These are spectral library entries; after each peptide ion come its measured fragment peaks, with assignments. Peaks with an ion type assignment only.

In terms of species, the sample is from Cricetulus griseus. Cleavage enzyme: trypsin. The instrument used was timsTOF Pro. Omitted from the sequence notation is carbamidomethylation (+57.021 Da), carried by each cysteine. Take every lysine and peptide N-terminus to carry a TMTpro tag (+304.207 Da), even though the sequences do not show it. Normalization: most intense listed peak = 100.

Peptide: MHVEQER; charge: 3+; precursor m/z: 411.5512
110.072; 100 immonium H
305.213; 8 cleaved tag
408.258; 5 a1
415.195; 2 y3-NH3
432.214; 2 y3
436.252; 5 b1
561.261; 2 y4
660.332; 3 y5
Reliability: 95%

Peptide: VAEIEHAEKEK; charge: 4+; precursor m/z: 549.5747
110.072; 100 immonium H
305.215; 13 cleaved tag
376.291; 9 a1
404.280; 26 b1
451.320; 6 y1
475.317; 24 b2
562.350; 9 y2-H2O
576.366; 10 a3
580.364; 11 y2
604.362; 65 b3
689.456; 7 a4
717.439; 12 b4
818.493; 6 a5
846.489; 23 b5
1054.584; 4 b7
1349.810; 4 y6
Reliability: 99%